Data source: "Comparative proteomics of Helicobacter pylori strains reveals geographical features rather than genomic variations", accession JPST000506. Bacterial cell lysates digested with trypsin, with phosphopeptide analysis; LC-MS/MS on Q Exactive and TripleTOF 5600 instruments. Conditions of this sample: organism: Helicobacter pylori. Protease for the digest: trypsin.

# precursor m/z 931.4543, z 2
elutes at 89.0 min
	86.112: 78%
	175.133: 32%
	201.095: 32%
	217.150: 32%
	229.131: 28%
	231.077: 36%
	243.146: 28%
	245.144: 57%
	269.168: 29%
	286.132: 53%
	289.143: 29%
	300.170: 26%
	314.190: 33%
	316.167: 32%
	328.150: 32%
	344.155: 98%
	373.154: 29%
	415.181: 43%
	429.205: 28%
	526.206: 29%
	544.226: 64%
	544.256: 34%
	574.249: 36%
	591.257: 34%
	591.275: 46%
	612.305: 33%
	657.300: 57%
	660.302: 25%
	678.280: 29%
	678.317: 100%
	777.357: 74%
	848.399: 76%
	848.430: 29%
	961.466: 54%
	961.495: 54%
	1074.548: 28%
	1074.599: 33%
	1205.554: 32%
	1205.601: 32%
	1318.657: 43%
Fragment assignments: y5 (591.275), y6 (678.317), y7 (777.357), y8 (848.399), y9 (961.495), y10 (1074.599), y11 (1205.601), y12 (1318.657), b3 (344.155), b4 (415.181), b5 (544.226), b6 (657.300), y2-NH3 (289.143), y5-NH3 (574.249), y6-H2O (660.302), b5-H2O (526.206), internal SPGM (373.154)
Top candidate: DDLAEIMLLAVSPGMMR, probability 0.99
Molecular formula: C79H136N20O25S3 | Share of listed intensity explained: 51% | Backbone bonds with an ion: 10 of 16 | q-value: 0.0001 | From protein: Urease accessory protein UreH (ureH, Q09067) | Position in protein: 43-59 | Organism: Helicobacter pylori | Neutral mass: 1860.894 Da | Residues whose order the peaks leave open: D1-L3, P13-R17